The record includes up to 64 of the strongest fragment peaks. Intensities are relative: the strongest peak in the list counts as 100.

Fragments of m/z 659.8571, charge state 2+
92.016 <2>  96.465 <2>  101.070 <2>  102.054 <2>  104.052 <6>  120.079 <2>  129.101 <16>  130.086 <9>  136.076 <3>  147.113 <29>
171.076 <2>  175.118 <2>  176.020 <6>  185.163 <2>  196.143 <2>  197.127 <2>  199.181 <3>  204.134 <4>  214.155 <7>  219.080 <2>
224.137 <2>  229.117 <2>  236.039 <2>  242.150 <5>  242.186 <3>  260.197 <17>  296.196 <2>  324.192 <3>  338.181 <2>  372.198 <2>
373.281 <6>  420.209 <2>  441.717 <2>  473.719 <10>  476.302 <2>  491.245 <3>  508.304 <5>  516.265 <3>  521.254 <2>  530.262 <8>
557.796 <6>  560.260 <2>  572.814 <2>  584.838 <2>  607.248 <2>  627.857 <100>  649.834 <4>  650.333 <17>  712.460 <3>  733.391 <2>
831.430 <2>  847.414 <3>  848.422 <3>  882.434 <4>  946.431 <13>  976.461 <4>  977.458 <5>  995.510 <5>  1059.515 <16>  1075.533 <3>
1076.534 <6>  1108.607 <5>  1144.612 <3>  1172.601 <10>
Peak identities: 147.11: y1, 260.20: y2, 373.28: y3, 712.46: y6, 508.30: y8^2+, 607.25: b5, 946.43: b8, 473.72: b8^2+, 1059.52: b9, 530.26: b9^2+, 1172.60: b10, 129.10: y1-H2O, 130.09: y1-NH3, 242.19: y2-H2O, 476.30: y8-CH4SO^2+, 882.43: b8-CH4SO, 995.51: b9-CH4SO, 521.25: b9-H2O^2+, 1108.61: b10-CH4SO, 627.86: prec-CH4SO^2+, 102.05: imm E, 104.05: imm M
First choice: SSEM[+15.9949]RPLEILK [0.99]
Mods: oxidation on M4
Theoretical neutral mass: 1317.6962 Da
Bond coverage: 5 of 10
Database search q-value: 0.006
Order taken from the database: S1-E3, M4-R5, P6-E8
Looks chimeric with: QLVEDLQASEGK (2+), giving 204.13: y2, 242.15: b2, 420.21: y4, 491.25: y5, 847.41: y8, 976.46: y9, 1075.53: y10

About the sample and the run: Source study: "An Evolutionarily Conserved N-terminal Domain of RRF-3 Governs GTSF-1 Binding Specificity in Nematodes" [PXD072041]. Species in the dataset: Caenorhabditis briggsae and Pristionchus pacificus. Conditions of this sample: material: whole animals (gravid adults); genotype: wild type; treatment: IgG control (rabbit IgG); time: adult; extract: immunoprecipitation. Protein digestion was performed with trypsin. MS/MS on Q Exactive Plus, fragmentation by HCD.